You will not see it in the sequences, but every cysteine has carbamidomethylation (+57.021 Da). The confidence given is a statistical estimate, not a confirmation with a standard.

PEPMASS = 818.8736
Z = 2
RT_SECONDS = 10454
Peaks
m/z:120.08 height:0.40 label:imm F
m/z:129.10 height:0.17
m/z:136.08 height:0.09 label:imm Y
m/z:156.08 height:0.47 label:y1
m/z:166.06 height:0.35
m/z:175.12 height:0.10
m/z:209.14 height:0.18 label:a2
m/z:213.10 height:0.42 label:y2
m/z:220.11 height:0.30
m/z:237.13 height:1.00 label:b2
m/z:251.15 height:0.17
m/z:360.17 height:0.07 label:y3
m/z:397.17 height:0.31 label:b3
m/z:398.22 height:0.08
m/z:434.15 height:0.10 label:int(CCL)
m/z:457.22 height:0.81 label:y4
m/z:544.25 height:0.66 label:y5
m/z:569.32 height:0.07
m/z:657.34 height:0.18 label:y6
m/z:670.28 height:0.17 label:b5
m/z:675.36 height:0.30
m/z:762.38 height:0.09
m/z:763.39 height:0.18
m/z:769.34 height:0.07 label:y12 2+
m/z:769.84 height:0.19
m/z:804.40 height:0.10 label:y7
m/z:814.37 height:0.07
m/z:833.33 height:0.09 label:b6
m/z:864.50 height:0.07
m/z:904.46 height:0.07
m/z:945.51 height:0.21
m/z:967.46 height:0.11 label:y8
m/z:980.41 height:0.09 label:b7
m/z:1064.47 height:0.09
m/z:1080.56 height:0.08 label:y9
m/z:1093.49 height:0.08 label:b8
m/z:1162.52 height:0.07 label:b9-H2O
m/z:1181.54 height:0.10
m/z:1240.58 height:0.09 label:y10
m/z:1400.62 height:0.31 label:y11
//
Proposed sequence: VHCCLYFISPFGH (high, 99%)
Monoisotopic mass: 1635.7326 Da
Intensity explained: 69%
Backbone bonds with an ion: 12 of 12
Neutral mass: 1635.733 Da
Residues the ladder does not order: none

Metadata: The sample was prepared from Homo sapiens. Sample conditions: material: peripheral blood mononuclear cell nuclear extract; treatment: none (nuclear proteome); extract: nuclear extract, FASP digest; method: label-free, SAX fractionation; fraction: SAX pH 5. Note that fragmentation was by HCD.